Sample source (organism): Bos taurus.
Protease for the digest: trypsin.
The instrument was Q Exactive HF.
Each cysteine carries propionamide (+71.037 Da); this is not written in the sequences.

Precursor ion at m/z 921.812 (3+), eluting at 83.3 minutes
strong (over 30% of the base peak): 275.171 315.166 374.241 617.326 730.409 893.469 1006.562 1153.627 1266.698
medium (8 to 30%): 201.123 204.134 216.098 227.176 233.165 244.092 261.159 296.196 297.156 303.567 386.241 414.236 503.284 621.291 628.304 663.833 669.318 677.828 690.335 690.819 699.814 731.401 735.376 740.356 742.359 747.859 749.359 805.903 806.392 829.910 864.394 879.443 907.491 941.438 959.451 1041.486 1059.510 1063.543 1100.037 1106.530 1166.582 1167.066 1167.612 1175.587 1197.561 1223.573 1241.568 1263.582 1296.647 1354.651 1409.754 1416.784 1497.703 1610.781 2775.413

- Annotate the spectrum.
    893.47 y8
  1006.56 y9
  1153.63 y10
  617.33 y6
  730.41 y7
  275.17 y3
  374.24 y4
  315.17 b3
  1266.70 y11
  204.13 y2
  749.36 b15^2
  1354.65 b14
  261.16 int. LF
  297.16 b3-H2O
  1241.57 b13
  879.44 b17^2
  677.83 b14^2
  1175.59 y22^2
  1409.75 y12
  233.17 int. LF-CO
  1497.70 b15
  201.12 b2
  805.90 b16^2
  244.09 int. NE
  503.28 y5
  621.29 b13^2
  1610.78 b16
  386.24 a4
  740.36 b15-H2O^2
  1166.58 y22-H2O^2
  216.10 int. TN
  414.24 b4
  1223.57 b13-H2O
  1167.07 y22-NH3^2
  669.32 b14-NH3^2

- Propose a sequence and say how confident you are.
  1) VTNVGDGTTHSTALE[Methyl]LFLYLNEVAGK | 0.90

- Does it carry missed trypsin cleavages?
  No site was missed.

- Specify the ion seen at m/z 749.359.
  Identity of m/z 749.359: b15^2 - the first 15 residues (VTNVGDGTTHSTALE), charge 2+.